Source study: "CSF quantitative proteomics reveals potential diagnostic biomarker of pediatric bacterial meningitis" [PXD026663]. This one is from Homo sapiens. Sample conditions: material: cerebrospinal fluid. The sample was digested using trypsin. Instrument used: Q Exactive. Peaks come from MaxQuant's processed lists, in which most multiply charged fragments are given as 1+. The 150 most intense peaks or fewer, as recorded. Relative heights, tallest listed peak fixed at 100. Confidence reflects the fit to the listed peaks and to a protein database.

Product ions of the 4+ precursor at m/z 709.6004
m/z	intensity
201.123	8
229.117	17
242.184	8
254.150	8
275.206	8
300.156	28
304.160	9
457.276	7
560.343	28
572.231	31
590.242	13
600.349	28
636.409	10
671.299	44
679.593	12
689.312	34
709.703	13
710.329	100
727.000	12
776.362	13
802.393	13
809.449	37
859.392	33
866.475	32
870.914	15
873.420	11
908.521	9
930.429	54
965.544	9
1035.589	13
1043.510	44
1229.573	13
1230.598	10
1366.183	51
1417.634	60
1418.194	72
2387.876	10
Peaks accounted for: 300.156 is internal ALD; 304.160 is y2; 572.231 is b5-H2O; 590.242 is b5; 671.299 is b6-H2O; 689.312 is b6; 802.393 is b7; 859.392 is y7; 873.420 is b8; 930.429 is y8; 1043.510 is y9; 1229.573 is y10; 1418.194 is p^2+
Candidates:
#1 [Carbamidomethyl]-STQDTVIALDALSAYWIASHTTEER (prob. 25%)
#2 STQD[Carbamidomethyl]TVIALDALSAYWIASHTTEER (prob. 10%)
The fragments leave the site open.